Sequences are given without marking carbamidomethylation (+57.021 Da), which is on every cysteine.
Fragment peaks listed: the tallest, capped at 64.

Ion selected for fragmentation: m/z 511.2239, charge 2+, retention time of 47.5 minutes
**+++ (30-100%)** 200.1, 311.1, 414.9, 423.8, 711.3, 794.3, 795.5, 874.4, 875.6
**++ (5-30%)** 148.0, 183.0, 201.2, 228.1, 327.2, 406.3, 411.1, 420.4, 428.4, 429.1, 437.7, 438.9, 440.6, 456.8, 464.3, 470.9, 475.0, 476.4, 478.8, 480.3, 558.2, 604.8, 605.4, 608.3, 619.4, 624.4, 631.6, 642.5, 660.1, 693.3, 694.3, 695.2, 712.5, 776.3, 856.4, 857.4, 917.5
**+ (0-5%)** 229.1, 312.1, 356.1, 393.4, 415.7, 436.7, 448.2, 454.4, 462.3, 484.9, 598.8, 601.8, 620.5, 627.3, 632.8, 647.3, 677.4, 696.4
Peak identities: 148.0 y1+, 200.1 a2+, 228.1 b2+, 311.1 y2+, 327.2 b3+, 437.7 b7++, 454.4 y7++, 464.3 b4+, 558.2 y4+, 624.4 b5+, 693.3 b6-H2O+, 695.2 y5+, 696.4 y5+ isotope, 711.3 b6+, 712.5 b6+ isotope, 776.3 y6-H2O+, 794.3 y6+, 795.5 y6+ isotope, 856.4 b7-H2O+, 874.4 b7+, 875.6 b7+ isotope
Proposed peptide: NIVHCSYE
How sure: secure
PTMs: only the fixed ones
Calculated monoisotopic mass: 1020.4335 Da
Error: -0.2 ppm
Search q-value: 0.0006
Measured neutral mass: 1020.433 Da
Residues whose order the peaks leave open: none

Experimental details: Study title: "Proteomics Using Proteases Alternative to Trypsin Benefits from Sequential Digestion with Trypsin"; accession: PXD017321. The biological material was derived from Schizosaccharomyces pombe OY26. Recorded for this sample: strain: oy26; material: whole cell lysate; extract: in-gel digest with GluC. The protein sample was treated with Glu-C for digestion. Note that the data were acquired on LTQ Orbitrap Elite with CID fragmentation. Fragment masses are of low resolution, good to about 0.5 m/z.